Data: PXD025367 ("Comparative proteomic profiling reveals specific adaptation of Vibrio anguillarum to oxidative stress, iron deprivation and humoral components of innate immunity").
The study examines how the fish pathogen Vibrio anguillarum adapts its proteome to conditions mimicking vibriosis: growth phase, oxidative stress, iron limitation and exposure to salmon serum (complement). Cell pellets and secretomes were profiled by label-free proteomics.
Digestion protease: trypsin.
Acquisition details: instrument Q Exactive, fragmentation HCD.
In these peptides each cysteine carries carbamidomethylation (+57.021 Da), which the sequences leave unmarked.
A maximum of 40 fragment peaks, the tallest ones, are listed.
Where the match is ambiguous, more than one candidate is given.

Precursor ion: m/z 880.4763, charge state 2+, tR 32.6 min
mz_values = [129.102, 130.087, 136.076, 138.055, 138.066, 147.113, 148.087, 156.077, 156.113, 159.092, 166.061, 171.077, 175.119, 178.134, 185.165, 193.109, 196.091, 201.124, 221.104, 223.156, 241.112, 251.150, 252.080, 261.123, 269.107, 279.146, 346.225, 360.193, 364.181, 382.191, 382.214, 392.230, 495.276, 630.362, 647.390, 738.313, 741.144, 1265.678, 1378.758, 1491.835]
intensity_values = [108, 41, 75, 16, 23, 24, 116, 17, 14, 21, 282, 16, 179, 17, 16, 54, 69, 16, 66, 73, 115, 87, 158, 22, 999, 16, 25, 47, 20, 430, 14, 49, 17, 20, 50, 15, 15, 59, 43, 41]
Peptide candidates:
- MHLLSTQ[Deamidated]STIPYVLR 0.80
Measured neutral mass: 1758.938 Da
Fragment annotation: b2 269.107; b3 382.191; y1 175.119; a2 241.112; int(HL) 251.150; Y immonium 136.076; int(HL-CO) 223.156; y11 1265.678; y5 647.390; int(PYV) 360.193; y12 1378.758; y13 1491.835; int(PY) 261.123; b3-H2O 364.181; y5-NH3 630.362; b4 495.276; int(LS) 201.124